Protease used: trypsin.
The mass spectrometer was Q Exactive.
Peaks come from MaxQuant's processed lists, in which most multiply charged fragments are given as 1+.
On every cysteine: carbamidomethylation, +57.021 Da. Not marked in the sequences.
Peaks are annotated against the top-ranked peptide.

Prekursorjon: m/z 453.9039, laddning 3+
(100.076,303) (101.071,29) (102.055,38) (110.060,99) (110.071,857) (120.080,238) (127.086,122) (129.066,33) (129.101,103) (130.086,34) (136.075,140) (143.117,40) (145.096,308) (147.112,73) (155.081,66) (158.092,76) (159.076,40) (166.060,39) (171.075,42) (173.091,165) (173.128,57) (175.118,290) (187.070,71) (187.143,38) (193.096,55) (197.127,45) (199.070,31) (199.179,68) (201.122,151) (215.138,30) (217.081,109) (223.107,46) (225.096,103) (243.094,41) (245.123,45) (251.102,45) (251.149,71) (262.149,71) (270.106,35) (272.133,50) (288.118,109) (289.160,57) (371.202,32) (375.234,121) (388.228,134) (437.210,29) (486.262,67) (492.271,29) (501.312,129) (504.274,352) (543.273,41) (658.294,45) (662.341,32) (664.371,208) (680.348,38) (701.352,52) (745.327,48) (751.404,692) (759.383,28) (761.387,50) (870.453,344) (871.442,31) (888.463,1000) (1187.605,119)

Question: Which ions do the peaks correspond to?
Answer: 110.071 = Imm-H | 136.075 = Imm-Y | 145.096 = a_2 | 155.081 = b_2-H2O | 158.092 = y_1-NH3 | 159.076 = internal DA-CO | 173.091 = b_2 | 175.118 = y_1 | 187.070 = internal DA | 199.070 = internal TD-H2O | 217.081 = internal TD | 223.107 = internal SY-CO | 225.096 = internal HS | 251.102 = internal SY | 251.149 = internal IH | 270.106 = b_3-H2O | 272.133 = y_2-NH3 | 288.118 = b_3 | 289.160 = y_2 | 371.202 = y_3-NH3 | 388.228 = y_3 | 437.210 = internal DAIH | 492.271 = y_8-H2O^2 | 501.312 = y_4 | 664.371 = y_5 | 680.348 = precursor^2 | 751.404 = y_6 | 870.453 = y_7-H2O | 871.442 = y_7-NH3 | 888.463 = y_7 | 1187.605 = y_10

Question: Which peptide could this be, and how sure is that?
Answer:
1. ATDAIHSYLVNR (99%)

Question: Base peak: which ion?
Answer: m/z 888.463 is identified as y_7, representing the last 7 residues (HSYLVNR), charge 1+.

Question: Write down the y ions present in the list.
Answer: y1, y2, y3, y4, y5, y6, y7 and y10.